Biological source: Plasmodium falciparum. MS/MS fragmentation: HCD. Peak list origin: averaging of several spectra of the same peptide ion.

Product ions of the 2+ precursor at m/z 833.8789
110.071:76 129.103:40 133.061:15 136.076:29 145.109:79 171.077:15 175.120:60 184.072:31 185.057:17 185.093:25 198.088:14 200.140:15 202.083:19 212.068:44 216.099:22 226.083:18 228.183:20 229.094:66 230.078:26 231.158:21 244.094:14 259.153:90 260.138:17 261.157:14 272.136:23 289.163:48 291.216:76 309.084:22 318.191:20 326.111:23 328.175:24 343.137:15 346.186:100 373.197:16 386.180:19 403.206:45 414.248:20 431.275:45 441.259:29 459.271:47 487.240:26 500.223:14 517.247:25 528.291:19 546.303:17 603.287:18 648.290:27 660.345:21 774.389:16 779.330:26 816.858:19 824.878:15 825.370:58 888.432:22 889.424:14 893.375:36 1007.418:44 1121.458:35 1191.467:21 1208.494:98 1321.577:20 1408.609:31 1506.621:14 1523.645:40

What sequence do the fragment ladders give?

The precursor appears at m/z 833.8789 with charge 2+; its neutral mass is 1665.743 Da.

Reading from the C-terminal end, the y series starts at water plus a proton (19.018):
y1 175.120: +156.102 = R
y2 289.163: +114.043 = N
y3 403.206: +114.043 = N
y4 517.247: +114.041 = N
y5 648.290: +131.043 = M
y6 779.330: +131.040 = M
y7 893.375: +114.045 = N
y8 1007.418: +114.043 = N
y9 1121.458: +114.040 = N
y10 1208.494: +87.036 = S
y11 1321.577: +113.083 = L/I
y12 1408.609: +87.032 = S
MH+ minus the last y ion: 258.14 = N with the terminal +144.10

b series from the N-terminal end, starting value H+ (1.007):
b1 259.153: +258.146 = N with the terminal +144.10
b2 346.186: +87.033 = S
b3 459.271: +113.085 = L/I
b4 546.303: +87.032 = S
b5 660.345: +114.042 = N
b6 774.389: +114.044 = N
b7 888.432: +114.043 = N

Assigned peptide (+144.10)-NSISNNNMMNNNR, theoretical mass 1665.743 Da. Caveat: nothing in these steps tells L from I.

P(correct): 99%
Ion assignments: 145.109 [intact tag] | 175.120 [y1] | 184.072 [SN-H2O internal] | 202.083 [SN internal] | 229.094 [NN internal] | 231.158 [a1] | 259.153 [b1] | 272.136 [y2-NH3] | 289.163 [y2] | 318.191 [a2] | 328.175 [b2-H2O] | 343.137 [NNN internal] | 346.186 [b2] | 386.180 [y3-NH3] | 403.206 [y3] | 431.275 [a3] | 441.259 [b3-H2O] | 459.271 [b3] | 500.223 [y4-NH3] | 517.247 [y4] | 528.291 [b4-H2O] | 546.303 [b4] | 648.290 [y5] | 660.345 [b5] | 774.389 [b6] | 779.330 [y6] | 824.878 [parent-H2O++] | 825.370 [parent-NH3++] | 888.432 [b7] | 889.424 [b7 isotope] | 893.375 [y7] | 1007.418 [y8] | 1121.458 [y9] | 1191.467 [y10-NH3] | 1208.494 [y10] | 1321.577 [y11] | 1408.609 [y12]